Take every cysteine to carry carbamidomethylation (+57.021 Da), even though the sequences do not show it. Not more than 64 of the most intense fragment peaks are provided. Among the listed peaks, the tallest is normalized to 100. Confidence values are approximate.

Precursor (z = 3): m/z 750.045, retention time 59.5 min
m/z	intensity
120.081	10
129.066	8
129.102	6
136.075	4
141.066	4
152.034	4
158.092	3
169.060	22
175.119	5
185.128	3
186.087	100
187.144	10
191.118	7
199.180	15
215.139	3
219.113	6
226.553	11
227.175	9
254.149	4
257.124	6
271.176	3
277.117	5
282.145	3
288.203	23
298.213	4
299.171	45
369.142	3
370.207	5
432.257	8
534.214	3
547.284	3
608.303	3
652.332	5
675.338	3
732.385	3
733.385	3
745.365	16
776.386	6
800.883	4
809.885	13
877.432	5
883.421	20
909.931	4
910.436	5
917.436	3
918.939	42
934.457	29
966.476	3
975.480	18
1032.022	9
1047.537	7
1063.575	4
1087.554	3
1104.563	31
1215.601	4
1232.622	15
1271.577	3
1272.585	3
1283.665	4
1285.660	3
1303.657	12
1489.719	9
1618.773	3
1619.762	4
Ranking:
- GQLIAFEGEAQGLGTTQDREK [0.99]
Elemental formula: C95H154N28O35 | Calculated monoisotopic mass: 2247.1131 Da | Share of listed intensity explained: 83% | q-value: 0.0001 | Protein's organism: Fervidobacterium pennivorans | Observed mass: 2247.113 Da
Interpreted peaks: immonium F at 120.081, y1-H2O at 129.102, a2 at 158.092, b2-NH3 at 169.060, int IA at 185.128, b2 at 186.087, int AF-CO at 191.118, int LI-CO at 199.180, int AF at 219.113, int LI at 227.175, int AQG at 257.124, a3 at 271.176, int FE at 277.117, b3-NH3 at 282.145, int LIA at 298.213, b3 at 299.171, int AQGL at 370.207, y3 at 432.257, y4 at 547.284, y11-NH3++ at 608.303, y12++ at 652.332, y5 at 675.338, y14++ at 745.365, y6 at 776.386, y15-H2O++ at 800.883, y15++ at 809.885, y7 at 877.432, y16++ at 883.421, y17-H2O++ at 909.931, y17-H2O++ M+1 at 910.436, y8-NH3 at 917.436, y17++ at 918.939, y8 at 934.457, y18-H2O++ at 966.476, y18++ at 975.480, y19++ at 1032.022, y9 at 1047.537, y10 at 1104.563, y11-NH3 at 1215.601, y11 at 1232.622, y12 at 1303.657, y14 at 1489.719, y15 at 1618.773

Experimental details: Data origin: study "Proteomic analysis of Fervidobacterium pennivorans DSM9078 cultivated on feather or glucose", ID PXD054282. The biological material was derived from Fervidobacterium pennivorans DSM 9078. The sample: strain: DSM 9078; genome: CP003260. The sample was digested using trypsin. Run on Orbitrap Exploris 480.